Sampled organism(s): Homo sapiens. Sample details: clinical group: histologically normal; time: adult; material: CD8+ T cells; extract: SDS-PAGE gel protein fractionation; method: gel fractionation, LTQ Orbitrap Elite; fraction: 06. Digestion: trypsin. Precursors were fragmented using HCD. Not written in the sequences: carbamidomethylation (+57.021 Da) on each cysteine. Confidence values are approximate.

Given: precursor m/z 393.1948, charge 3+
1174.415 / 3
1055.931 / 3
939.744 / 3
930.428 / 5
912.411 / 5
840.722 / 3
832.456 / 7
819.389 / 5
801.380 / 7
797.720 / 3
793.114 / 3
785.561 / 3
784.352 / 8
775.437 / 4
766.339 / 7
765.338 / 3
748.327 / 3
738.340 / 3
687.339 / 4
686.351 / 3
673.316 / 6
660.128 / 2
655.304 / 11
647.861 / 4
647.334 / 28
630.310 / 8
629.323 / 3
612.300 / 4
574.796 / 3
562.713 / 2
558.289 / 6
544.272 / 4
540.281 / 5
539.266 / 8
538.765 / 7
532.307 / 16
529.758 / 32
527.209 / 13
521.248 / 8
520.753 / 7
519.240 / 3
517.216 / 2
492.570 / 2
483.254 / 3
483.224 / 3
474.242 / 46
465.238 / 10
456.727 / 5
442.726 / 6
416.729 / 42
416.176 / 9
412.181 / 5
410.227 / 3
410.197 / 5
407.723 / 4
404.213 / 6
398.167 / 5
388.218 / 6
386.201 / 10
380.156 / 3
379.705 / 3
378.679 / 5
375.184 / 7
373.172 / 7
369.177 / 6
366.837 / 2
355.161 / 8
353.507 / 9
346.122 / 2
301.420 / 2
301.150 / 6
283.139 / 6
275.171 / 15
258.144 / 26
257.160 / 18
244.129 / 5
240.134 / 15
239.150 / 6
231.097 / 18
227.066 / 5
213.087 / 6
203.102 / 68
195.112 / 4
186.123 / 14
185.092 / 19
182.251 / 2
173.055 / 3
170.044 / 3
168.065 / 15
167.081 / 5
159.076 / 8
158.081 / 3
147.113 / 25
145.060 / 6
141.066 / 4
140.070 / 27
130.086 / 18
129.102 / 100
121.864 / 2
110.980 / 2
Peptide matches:
1) TEN[+0.9840]GKDKEQK	99%
Modified residues: deamidation on N3 | Molecular formula: C47H80N14O21 | Theoretical neutral mass: 1176.5622 Da | Matched intensity: 63% | Protein's organism: Homo sapiens | Residues the ladder does not order: none
Assigned peaks: 147.113 y1; 275.171 y2; 404.213 y3; 532.307 y4; 647.334 y5; 388.218 y6 2+; 832.456 y7; 416.729 y7 2+; 474.242 y8 2+; 538.765 y9 2+; 231.097 b2; 346.122 b3; 129.102 y1-H2O; 130.086 y1-NH3; 257.160 y2-H2O; 258.144 y2-NH3; 386.201 y3-H2O; 629.323 y5-H2O; 630.310 y5-NH3; 379.705 y6-NH3 2+; 407.723 y7-H2O 2+; 465.238 y8-H2O 2+; 529.758 y9-H2O 2+; 213.087 b2-H2O; 378.679 b7-H2O 2+; 203.102 a2; 145.060 int N[+0.9840]G-CO; 173.055 int N[+0.9840]G; 186.123 int GK; 244.129 int KD; 301.150 int N[+0.9840]GK; 355.161 int DKE-H2O; 373.172 int DKE; 416.176 int N[+0.9840]GKD; 539.266 y9 2+ iso1